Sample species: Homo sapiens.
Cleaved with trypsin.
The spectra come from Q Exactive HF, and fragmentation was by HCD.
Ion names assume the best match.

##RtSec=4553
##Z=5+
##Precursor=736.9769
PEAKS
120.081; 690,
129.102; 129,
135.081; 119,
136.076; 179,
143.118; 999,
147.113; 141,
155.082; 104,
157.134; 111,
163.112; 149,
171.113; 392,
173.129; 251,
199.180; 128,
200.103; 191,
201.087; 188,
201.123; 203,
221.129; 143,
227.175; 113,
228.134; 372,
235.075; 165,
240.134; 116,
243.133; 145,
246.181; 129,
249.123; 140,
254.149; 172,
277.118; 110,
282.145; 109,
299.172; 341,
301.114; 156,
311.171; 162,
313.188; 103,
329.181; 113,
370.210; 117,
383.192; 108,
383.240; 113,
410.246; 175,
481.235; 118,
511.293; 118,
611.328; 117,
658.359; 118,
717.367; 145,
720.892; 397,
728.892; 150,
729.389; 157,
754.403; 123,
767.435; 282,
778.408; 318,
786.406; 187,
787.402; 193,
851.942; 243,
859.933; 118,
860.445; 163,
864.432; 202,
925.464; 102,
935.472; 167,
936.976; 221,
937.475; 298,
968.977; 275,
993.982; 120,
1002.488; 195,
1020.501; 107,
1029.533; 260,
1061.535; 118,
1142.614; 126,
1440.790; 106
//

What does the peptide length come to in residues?
The peptide has 33 residues.

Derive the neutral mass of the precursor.
The neutral mass is 3679.848 Da, from (m/z − 1.00728) × 5.

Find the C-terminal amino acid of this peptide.
It is lysine (K).

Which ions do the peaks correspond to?
147.113 y1+ +K | 246.181 y2+ +V | 383.240 y3+ +H | 611.328 y5+ +PM | 767.435 y6+ +R | 1029.533 y8+ +FD | 1142.614 y9+ +L | 1440.790 y12+ +GQL | 720.892 y12++ | 778.408 y13++ +N(+0.98) | 851.942 y14++ +F | 925.464 y15++ +M(+15.99) | 968.977 y16++ +S | 171.113 b2+ +GI | 228.134 b3+ +G | 329.181 b4+ +T | 1020.501 b10+ | 129.102 y1-H2O+ | 936.976 y16-CH4SO++ | 311.171 b4-H2O+ | 511.293 b6-H2O+ | 658.359 b7-H2O+ | 787.402 b8-H2O+ | 143.118 a2+ | 173.129 int TV-CO | 199.180 int LL-CO | 200.103 int QA | 201.087 int EA | 201.123 int TV | 221.129 int TF-CO | 227.175 int LL | 235.075 int SM(+15.99) | 243.133 int IE | 249.123 int TF | 277.118 int FE | 299.172 int AVQ | 301.114 int N(+0.98)GQ | 313.188 int QAI | 370.210 int AVQA | 120.081 Imm-F | 937.475 y16-CH4SO++ isotope

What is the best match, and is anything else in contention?
GIGTVTFEQSIEAVQAISM(+15.99)FN(+0.98)GQLLFDRPMHVK
Certainty: secure

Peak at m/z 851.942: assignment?
What appears at m/z 851.942 is y14++, namely the last 14 residues (FNGQLLFDRPMHVK), charge 2+.

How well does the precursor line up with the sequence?
Compared with the calculated m/z (736.9748), the error amounts to +2.8 ppm.

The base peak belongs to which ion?
You are looking at a2+ at m/z 143.118, which corresponds to the first 2 residues (GI), charge 1+, minus CO.